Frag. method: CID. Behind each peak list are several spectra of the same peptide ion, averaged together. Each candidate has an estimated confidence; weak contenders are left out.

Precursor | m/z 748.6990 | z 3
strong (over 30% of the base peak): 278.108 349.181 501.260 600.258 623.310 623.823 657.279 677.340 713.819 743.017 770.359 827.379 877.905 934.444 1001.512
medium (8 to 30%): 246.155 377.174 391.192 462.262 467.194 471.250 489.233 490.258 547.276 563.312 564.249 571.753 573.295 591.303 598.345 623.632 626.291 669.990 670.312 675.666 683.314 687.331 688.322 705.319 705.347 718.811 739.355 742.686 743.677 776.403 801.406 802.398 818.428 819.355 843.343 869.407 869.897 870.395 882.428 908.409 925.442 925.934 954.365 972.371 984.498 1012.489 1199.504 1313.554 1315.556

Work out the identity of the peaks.
  877.905 y(17) 2+
  713.819 y(14) 2+
  934.444 y(18) 2+
  657.279 y(13) 2+
  827.379 y(16) 2+
  743.017 prec-NH3 3+
  770.359 y(15) 2+
  349.181 a(4)
  600.258 y(12) 2+
  278.108 b(3)
  462.262 a(5)
  377.174 b(4)
  818.428 b(8)
  688.322 b(7)-NH3
  972.371 y(9)
  1012.489 y(20) 2+
  563.312 a(6)
  843.343 y(8)
  571.753 y(11) 2+
  489.233 y(5)
  925.934 y(18)-NH3 2+
  801.406 b(8)-NH3
  246.155 y(2)
  705.347 b(7)
  870.395 b(17)-NH3 2+ 13C
  869.407 b(17)-H2O 2+
  802.398 b(8)-NH3 13C
  1313.554 y(13)
  573.295 b(6)-H2O
  591.303 b(6)
  869.897 b(17)-NH3 2+
  1199.504 y(12)
  626.291 y(6)
  683.314 y(7)
  490.258 b(5)
  687.331 b(7)-H2O
  954.365 y(9)-H2O
  742.686 prec-H2O 3+
  925.442 y(18)-H2O 2+

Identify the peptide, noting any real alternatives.
- GYGVLTNIINGGLEC(cam)GHGADAR (secure, 99%)

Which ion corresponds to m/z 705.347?
The signal at m/z 705.347 is annotated b(7): the first 7 residues (GYGVLTN), charge 1+.